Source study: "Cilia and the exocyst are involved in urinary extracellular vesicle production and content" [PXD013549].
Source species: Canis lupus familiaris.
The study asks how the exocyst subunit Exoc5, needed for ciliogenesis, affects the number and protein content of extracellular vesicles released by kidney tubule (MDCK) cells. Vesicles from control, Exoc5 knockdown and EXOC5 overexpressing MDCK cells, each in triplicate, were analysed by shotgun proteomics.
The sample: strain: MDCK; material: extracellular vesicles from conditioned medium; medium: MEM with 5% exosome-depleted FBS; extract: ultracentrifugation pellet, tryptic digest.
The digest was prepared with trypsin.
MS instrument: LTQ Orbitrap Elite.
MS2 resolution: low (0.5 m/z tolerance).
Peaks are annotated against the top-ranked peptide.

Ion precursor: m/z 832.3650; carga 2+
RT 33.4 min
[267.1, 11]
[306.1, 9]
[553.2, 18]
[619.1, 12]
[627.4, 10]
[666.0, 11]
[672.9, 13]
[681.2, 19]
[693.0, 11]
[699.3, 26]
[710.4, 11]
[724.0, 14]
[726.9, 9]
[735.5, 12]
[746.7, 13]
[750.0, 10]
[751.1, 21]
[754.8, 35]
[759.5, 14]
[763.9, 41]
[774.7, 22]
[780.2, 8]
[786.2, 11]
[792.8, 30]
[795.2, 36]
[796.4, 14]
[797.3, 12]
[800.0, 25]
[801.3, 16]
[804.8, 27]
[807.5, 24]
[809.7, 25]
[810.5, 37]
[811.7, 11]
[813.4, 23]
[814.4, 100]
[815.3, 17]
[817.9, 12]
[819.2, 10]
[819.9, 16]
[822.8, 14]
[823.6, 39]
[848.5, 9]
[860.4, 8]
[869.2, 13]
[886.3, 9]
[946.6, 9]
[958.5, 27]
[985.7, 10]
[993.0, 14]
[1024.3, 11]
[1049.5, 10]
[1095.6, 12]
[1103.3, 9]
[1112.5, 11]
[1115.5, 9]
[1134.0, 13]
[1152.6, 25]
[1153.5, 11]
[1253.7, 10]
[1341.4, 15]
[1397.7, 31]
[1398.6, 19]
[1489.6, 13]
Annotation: y4 (553.2), y5 +Q (681.2), y6 +N (795.2), y7 +Y (958.5), y8 +H (1095.6), y9 +G (1152.6), y10 +T (1253.7), y10++ (627.4), y12 +GS (1397.7), y12++ (699.3), y13++ +E (763.9), b2 +HE (267.1), b8 (869.2), b13 (1489.6), y13-H2O++ (754.8), b3-H2O (306.1), precursor-H2O++ (823.6), y9 iso1 (1153.5), y12 iso1 (1398.6)
Top hit: HEGSTGHYNQYSQR (confidence 0.99)
Modified residues: none | Chemical formula: C69H98N24O25 | Error: +1.2 ppm | Share of listed intensity explained: 35% | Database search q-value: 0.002 | Specificity: one end was not made by the enzyme